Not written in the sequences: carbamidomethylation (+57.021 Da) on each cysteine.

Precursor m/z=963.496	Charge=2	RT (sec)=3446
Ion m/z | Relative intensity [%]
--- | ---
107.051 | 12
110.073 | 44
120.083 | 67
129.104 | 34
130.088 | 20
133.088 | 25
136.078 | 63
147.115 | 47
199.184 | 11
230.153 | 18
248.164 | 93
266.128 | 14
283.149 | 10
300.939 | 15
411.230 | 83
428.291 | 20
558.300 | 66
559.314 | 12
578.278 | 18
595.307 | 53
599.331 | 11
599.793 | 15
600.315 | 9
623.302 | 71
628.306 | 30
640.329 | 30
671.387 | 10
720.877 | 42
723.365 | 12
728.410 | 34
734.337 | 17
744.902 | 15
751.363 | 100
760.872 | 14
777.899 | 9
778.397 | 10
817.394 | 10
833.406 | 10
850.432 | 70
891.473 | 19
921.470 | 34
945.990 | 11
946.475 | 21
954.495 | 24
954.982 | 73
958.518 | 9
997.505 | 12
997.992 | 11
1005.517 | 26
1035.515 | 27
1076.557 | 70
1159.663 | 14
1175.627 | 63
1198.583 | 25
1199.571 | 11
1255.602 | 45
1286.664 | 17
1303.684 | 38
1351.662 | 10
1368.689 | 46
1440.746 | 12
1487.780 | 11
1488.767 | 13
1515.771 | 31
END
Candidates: {"(pyro)-QFLNHQVANYGLFYTK": "99%"}
Formula: C92H128N22O24; Calculated mass: 1924.9472 Da; Bonds covered: 13 of 15; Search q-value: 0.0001; Order not shown by the fragments: Q1-L3
Assignments:
751.363 → b6
248.164 → y2
411.230 → y3
954.982 → precursor-NH3(2+)
623.302 → b5
1076.557 → y9
850.432 → b7
120.083 → Imm-F
558.300 → y4
136.078 → Imm-Y
1175.627 → y10
595.307 → a5
147.115 → y1
1368.689 → b12
1255.602 → b11
110.073 → Imm-H
720.877 → y12(2+)
1303.684 → y11
129.104 → y1-H2O
921.470 → b8
728.410 → y6
1515.771 → b13
628.306 → b11(2+)
1035.515 → b9
1005.517 → y8
1198.583 → b10
954.495 → precursor-H2O(2+)
130.088 → y1-NH3
891.473 → y7
230.153 → y2-H2O
734.337 → b6-NH3
1286.664 → y11-NH3
599.793 → b10(2+)
266.128 → HQ internal
723.365 → a6
1440.746 → y12
671.387 → y5
1351.662 → b12-NH3
778.397 → y13(2+) isotope
833.406 → b7-NH3
777.899 → y13(2+)

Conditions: Enzyme: trypsin. Which instrument and fragmentation? Q Exactive HF-X and HCD.